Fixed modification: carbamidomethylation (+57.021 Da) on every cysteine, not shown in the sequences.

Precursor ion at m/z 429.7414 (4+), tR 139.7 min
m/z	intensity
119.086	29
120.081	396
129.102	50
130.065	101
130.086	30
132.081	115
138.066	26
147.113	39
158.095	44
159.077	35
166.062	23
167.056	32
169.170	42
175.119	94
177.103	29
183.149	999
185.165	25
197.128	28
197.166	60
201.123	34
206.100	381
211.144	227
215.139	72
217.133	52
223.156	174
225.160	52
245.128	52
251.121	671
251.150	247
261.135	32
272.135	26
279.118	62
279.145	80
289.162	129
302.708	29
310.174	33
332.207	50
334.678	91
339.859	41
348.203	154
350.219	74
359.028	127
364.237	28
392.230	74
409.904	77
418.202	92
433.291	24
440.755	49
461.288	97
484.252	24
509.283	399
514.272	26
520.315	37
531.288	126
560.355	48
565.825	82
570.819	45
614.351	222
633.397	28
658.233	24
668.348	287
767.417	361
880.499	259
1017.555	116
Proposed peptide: MFPIPIHLVHLENR [99%]
Modified residues: none
Chemical formula: C80H126N22O18S
Calculated mass: 1714.9341 Da
Error: +1.4 ppm
Intensity explained: 76%
Bonds covered: 11 of 13
Source protein: Polypeptide N-acetylgalactosaminyltransferase 3 (gly-3, P34678)
Taxon: Caenorhabditis elegans
Ion assignments:
119.086	29	?
120.081	396	F immonium
129.102	50	?
130.065	101	?
130.086	30	?
132.081	115	?
138.066	26	?
147.113	39	?
158.095	44	y1-NH3+
159.077	35	?
166.062	23	?
167.056	32	?
169.170	42	?
175.119	94	y1+
177.103	29	?
183.149	999	int(PI-CO)
185.165	25	?
197.128	28	?
197.166	60	?
201.123	34	?
206.100	381	?
211.144	227	int(PI)
215.139	72	?
217.133	52	int(FP-CO)
223.156	174	int(IH-CO)
225.160	52	?
245.128	52	int(FP)
251.121	671	a2+
251.150	247	int(IH)
261.135	32	?
272.135	26	y2-NH3+
279.118	62	b2+
279.145	80	?
289.162	129	y2+
302.708	29	?
310.174	33	?
332.207	50	?
334.678	91	y5++
339.859	41	y8+++
348.203	154	int(PIH)
350.219	74	int(HLV)
359.028	127	?
364.237	28	int(IHL)
392.230	74	?
409.904	77	y10+++
418.202	92	y3+
433.291	24	?
440.755	49	y7++
461.288	97	int(IPIH)
484.252	24	?
509.283	399	y8++
514.272	26	?
520.315	37	?
531.288	126	y4+
560.355	48	int(PIHLV)
565.825	82	y9++
570.819	45	?
614.351	222	y10++
633.397	28	?
658.233	24	?
668.348	287	y5+
767.417	361	y6+
880.499	259	y7+
1017.555	116	y8+

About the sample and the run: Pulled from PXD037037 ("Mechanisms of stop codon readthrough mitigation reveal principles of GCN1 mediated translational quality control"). The study's record names Caenorhabditis elegans and Homo sapiens. Protease used: trypsin. Which instrument and fragmentation? Q Exactive HF and HCD.